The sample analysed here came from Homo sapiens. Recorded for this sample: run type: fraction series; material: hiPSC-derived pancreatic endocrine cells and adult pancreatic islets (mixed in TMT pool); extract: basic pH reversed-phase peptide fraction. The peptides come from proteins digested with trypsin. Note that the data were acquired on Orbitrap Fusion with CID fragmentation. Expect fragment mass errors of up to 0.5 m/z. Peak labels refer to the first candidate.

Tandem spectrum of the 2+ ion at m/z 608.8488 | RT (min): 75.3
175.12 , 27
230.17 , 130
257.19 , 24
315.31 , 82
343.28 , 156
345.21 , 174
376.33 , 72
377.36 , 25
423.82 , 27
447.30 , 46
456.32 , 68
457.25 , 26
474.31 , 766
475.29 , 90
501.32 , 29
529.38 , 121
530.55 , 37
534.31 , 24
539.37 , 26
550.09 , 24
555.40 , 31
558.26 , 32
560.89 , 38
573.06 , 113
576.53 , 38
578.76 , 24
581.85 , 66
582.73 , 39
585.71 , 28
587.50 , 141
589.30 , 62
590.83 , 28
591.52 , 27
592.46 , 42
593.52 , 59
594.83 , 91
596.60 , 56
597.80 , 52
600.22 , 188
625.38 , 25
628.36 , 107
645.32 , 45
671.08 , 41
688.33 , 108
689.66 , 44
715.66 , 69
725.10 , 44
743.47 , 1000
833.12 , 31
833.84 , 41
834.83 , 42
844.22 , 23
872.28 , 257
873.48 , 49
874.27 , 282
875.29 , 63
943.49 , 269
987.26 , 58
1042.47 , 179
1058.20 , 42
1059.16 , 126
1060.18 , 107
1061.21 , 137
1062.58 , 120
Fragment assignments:
- y1 +R, 175.12
- y3 +AV, 345.21
- y4 +E, 474.31
- y5 +D, 589.30
- y6 +V, 688.33
- y7 +W, 874.27
- b1 +(tmt)-L, 343.28
- b2 +W, 529.38
- b3 +V, 628.36
- b4 +D, 743.47
- b5 +E, 872.28
- b6 +A, 943.49
- b7 +V, 1042.47
- y2-NH3, 257.19
- y4-H2O, 456.32
- a1, 315.31
- a2, 501.32
- y4 M+1, 475.29
- b2 M+1, 530.55
- b5 M+1, 873.48
- y7 M+1, 875.29
Proposed peptide: (tmt)-LWVDEAVR
Match confidence: 0.99
Close rivals: -
Monoisotopic mass: 1215.6815 Da | Matched intensity: 61% | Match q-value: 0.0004 | Organism: Homo sapiens | Stretches of unproven order: none